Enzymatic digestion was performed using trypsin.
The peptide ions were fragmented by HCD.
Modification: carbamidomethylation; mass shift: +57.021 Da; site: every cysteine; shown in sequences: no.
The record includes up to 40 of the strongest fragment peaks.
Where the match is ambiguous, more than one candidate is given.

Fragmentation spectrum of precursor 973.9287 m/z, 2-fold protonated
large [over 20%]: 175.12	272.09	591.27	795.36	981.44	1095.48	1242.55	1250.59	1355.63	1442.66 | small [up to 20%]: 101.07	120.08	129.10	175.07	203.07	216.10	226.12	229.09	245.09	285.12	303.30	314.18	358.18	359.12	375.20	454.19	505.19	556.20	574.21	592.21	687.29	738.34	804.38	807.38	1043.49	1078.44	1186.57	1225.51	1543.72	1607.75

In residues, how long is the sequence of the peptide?
17 residues in total.

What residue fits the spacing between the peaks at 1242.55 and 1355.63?
With a residue mass of 113.08, leucine or isoleucine (L/I) matches the gap of 113.08.

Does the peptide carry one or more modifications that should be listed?
None to report.

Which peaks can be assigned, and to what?
y1 +R (175.12); y3 +AE (375.20); y5 +SE (591.27); y6 +F (738.34); y7 +G (795.36); y8 +W (981.44); y9 +N (1095.48); y10 +F (1242.55); y11 +I (1355.63); y12 +S (1442.66); b2 +DS (203.07); b5 +SSQ (505.19); b6 +S (592.21); y3-NH3 (358.18); y9-NH3 (1078.44); y10-NH3 (1225.51); b3-H2O (272.09); b4-H2O (359.12); b6-H2O (574.21); b7-H2O (687.29); a2 (175.07); internal-SQ (216.10); Imm-Q (101.07); Imm-F (120.08)

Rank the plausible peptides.
1) DSSSQSIFNWGFSEAER | high, 99%